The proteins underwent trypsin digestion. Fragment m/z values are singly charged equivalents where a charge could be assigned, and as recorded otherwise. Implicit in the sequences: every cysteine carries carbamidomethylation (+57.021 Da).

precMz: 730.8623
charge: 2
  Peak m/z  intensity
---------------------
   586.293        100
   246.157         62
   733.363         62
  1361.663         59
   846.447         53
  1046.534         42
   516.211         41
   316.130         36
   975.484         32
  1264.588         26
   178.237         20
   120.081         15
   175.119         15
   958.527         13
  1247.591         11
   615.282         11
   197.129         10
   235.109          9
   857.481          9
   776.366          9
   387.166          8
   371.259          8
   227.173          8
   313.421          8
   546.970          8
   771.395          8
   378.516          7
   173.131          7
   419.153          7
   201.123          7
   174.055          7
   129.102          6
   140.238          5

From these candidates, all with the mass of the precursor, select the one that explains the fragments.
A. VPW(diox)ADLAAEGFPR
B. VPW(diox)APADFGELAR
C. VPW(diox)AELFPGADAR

VPW(diox)AELFPGADAR (C). Number of matched b and y ions: 6 for A, 7 for B and 11 for C.

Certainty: 90%
Peaks accounted for:
mz,ion
586.293,y6
246.157,y2
733.363,y7
1361.663,y12
846.447,y8
1046.534,y10
516.211,internal PW(diox)AE
316.130,internal PW(diox)
975.484,y9
1264.588,y11
120.081,immonium F
175.119,y1
1247.591,y11-NH3
615.282,b5
197.129,b2
776.366,internal PW(diox)AELF
387.166,internal PW(diox)A
419.153,internal W(diox)AE